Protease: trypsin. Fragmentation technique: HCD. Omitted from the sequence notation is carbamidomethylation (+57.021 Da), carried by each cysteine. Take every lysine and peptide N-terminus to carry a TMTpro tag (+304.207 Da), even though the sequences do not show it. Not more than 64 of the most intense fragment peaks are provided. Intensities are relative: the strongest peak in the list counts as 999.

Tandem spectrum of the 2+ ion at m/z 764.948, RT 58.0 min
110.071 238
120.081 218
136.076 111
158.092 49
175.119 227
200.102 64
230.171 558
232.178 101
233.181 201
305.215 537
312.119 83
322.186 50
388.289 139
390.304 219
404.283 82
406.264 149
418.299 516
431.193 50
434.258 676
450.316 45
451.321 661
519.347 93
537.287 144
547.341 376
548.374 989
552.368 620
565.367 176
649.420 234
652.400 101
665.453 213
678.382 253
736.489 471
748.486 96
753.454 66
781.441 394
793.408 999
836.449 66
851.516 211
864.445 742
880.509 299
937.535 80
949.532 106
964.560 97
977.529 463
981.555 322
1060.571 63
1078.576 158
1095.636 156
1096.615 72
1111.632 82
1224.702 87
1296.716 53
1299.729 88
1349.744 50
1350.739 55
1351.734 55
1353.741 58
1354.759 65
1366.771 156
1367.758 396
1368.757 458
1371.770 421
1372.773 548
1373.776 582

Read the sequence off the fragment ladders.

Precursor m/z 764.948 at 2+ works out to 1527.881 Da neutral mass.

y ions in order from the C-terminus, measured from water plus a proton (19.018):
y1 451.321: +432.303 = K(+304.21)
y2 552.368: +101.047 = T
y3 665.453: +113.085 = L/I
y4 736.489: +71.036 = A
y5 851.516: +115.027 = D
y7 1095.636: +244.120 = possibly F + P, or L/I + M (order not shown)
What is left from the last y ion to MH+: 433.25 = E with the terminal +304.21

Take a proton (1.007) as the start and read the b series from the N-terminus:
b1 434.258: +433.251 = E with the terminal +304.21
b2 547.341: +113.083 = L/I
b3 678.382: +131.041 = M
b4 793.408: +115.026 = D
b5 864.445: +71.037 = A
b6 977.529: +113.084 = L/I
b7 1078.576: +101.047 = T
Whole peptide (MH+, less water) minus the last b ion: 432.30 = K(+304.21)

The matching sequence is ELMDAITK, which has a calculated mass of 1527.883 Da. The mass differences alone cannot distinguish L from I.

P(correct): 99%
Peak annotations: cleaved tag at 305.215, a1 at 406.264, LMDA internal at 431.193, b1 at 434.258, y1 at 451.321, a2 at 519.347, b2 at 547.341, y2 at 552.368, y3 at 665.453, b3 at 678.382, y4 at 736.489, b4 at 793.408, a5 at 836.449, y5 at 851.516, b5 at 864.445, a6 at 949.532, b6 at 977.529, b7-H2O at 1060.571, b7 at 1078.576, y7 at 1095.636
Apparently also in the isolation window: IFSEVTPK [z=2] - y2 at 548.374, b2 at 565.367, y3 at 649.420, b3 at 652.400, y4 at 748.486, b4 at 781.441, b5 at 880.509, y6 at 964.560, b6 at 981.555, y7 at 1111.632